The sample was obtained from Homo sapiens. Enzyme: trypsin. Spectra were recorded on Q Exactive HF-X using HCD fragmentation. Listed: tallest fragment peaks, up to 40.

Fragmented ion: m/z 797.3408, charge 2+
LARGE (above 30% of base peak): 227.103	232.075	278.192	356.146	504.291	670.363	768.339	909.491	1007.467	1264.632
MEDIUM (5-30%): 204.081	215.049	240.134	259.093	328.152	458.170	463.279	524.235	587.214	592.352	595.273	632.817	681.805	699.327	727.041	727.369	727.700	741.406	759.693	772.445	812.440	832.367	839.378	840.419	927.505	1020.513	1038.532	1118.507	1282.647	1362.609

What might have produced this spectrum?
AC[Carbamidomethyl]PEEPAAPS[Phospho]PEPR[Label:13C(6)] - secure

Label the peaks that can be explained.
204.081 a2+
227.103 internal PE
232.075 b2+
240.134 internal PAA
259.093 internal EE
278.192 y2+
356.146 internal PEE
458.170 b4+
504.291 y4+
524.235 internal PEEPA
587.214 b5+
595.273 internal PEEPAA
632.817 y12-H3PO4++
670.363 y6-H3PO4+
681.805 y12++
741.406 y7-H3PO4+
768.339 y6+
812.440 y8-H3PO4+
839.378 y7+
909.491 y9-H3PO4+
1007.467 y9+
1038.532 y10-H3PO4+
1118.507 y10-H2O+
1264.632 y12-H3PO4+
1362.609 y12+

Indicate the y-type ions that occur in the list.
y2, y4, y6, y7, y9 and y12.

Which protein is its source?
Kelch repeat and BTB domain-containing protein 11 (KBTBD11, O94819), residues 98 to 111.

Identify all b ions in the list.
b2, b4 and b5.